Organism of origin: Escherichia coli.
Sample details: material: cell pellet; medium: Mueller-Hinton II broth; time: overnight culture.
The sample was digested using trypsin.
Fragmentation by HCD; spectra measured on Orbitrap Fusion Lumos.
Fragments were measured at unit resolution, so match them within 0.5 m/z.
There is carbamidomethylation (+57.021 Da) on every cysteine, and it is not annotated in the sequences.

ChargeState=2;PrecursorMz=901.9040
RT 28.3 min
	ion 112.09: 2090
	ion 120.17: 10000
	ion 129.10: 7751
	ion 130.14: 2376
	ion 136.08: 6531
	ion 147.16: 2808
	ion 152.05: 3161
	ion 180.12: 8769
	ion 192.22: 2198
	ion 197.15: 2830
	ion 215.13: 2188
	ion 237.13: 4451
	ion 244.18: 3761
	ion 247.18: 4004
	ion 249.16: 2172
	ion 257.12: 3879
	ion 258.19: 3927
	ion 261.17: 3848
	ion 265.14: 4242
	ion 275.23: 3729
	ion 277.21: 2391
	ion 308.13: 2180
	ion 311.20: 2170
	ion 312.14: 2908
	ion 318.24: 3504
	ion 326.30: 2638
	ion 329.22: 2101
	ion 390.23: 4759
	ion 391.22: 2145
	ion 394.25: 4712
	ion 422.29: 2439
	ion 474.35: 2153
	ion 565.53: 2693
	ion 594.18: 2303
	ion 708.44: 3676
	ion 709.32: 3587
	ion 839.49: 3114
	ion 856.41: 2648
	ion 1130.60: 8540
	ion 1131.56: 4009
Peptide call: YTFCTPGHMGGTAFQK
Probability: 0.99
PTMs: only the fixed ones | Formula: C80H115N21O23S2 | Calculated mass: 1801.7916 Da | Error: +1.0 ppm | Matched intensity: 49% | Cleavages seen: 8 of 15 | Species: Escherichia coli | Stretches of unproven order: Y1-T2, F3-T5, P6-H8, T12-A13
Peak annotations:
120.17 immonium F
129.10 y(1)-H2O
147.16 y(1)
237.13 a(2)
247.18 b(2)-H2O
257.12 y(2)-H2O
258.19 y(2)-NH3
265.14 b(2)
275.23 y(2)
394.25 b(3)-H2O
422.29 y(3)
594.18 y(5)
708.44 y(7)
839.49 y(8)
1130.60 y(11)
1131.56 y(11) iso1